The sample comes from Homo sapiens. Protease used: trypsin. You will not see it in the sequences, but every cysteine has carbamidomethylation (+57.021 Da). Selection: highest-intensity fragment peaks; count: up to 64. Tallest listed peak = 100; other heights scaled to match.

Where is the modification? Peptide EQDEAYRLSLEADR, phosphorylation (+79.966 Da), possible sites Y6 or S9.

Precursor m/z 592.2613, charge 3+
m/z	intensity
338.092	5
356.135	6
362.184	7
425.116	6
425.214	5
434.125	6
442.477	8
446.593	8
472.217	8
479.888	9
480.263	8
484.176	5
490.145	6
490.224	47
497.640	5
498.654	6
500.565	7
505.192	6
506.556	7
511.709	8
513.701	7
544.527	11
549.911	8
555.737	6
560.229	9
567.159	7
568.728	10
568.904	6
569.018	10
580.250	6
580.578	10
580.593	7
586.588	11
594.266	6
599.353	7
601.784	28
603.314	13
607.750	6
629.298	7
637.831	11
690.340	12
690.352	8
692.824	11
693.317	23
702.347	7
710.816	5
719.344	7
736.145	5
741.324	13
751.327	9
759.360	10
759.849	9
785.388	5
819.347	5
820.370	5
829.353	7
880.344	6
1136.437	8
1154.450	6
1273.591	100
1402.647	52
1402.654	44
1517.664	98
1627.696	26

So it is Y6: EQDEAY(+79.97)RLSLEADR. Judged by y8^2+ at 480.263 and y6 at 690.340, the fit is to Y6 and not to S9.

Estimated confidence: 0.99
Fragment annotation:
y4-H2O: 472.217
y8^2+: 480.263
b4-H2O: 484.176
y4: 490.224
y12^3+: 506.556
parent-NH3^3+: 586.588
y9^2+: 601.784
y5: 603.314
y6: 690.340
y11-H2O^2+: 692.824
y11-NH3^2+: 693.317
b9-H2O: 1154.450
y10: 1273.591
y11: 1402.647
y12: 1517.664
y13-H2O: 1627.696